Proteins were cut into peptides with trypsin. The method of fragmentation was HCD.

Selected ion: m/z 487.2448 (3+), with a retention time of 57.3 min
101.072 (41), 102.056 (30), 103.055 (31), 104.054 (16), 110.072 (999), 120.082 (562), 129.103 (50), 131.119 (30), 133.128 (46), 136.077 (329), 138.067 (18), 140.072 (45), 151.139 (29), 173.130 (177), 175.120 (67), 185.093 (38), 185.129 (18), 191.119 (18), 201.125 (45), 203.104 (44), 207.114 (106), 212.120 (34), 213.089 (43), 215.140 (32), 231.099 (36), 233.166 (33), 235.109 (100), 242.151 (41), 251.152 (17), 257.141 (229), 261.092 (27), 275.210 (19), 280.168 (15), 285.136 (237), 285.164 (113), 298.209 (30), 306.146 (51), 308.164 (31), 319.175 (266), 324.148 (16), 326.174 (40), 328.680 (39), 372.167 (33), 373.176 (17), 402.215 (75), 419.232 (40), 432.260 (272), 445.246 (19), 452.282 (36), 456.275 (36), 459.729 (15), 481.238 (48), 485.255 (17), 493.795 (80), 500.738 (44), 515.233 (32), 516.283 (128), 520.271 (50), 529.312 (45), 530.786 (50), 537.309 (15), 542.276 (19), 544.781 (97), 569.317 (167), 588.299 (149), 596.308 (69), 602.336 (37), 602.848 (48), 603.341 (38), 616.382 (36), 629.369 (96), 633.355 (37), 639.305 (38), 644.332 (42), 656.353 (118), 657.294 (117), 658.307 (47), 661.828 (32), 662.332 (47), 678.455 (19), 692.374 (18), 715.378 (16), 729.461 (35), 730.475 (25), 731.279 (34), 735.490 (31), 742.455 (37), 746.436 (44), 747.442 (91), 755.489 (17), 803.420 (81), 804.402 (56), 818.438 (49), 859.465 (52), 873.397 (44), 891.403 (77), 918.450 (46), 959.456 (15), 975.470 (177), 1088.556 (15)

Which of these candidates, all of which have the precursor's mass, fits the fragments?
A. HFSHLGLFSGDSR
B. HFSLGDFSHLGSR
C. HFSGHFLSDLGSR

It is B, HFSLGDFSHLGSR.

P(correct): 99%
Fragment matches:
- immonium H, 110.072
- immonium F, 120.082
- int(SL-CO), 173.130
- y1, 175.120
- int(SL), 201.125
- int(FS-CO), 207.114
- int(FS), 235.109
- int(HL), 251.152
- a2, 257.141
- b2, 285.136
- y5++, 285.164
- y3, 319.175
- y6++, 328.680
- b3, 372.167
- int(SLGD), 373.176
- y7++, 402.215
- y4, 432.260
- y8++, 459.729
- precursor-H2O+++, 481.238
- b4, 485.255
- b5, 542.276
- y10++, 544.781
- y5, 569.317
- y11++, 588.299
- y6, 656.353
- y12++, 661.828
- y12++ iso1, 662.332
- y7, 803.420
- b8-H2O, 873.397
- b8, 891.403
- y8, 918.450
- y9, 975.470
- y10, 1088.556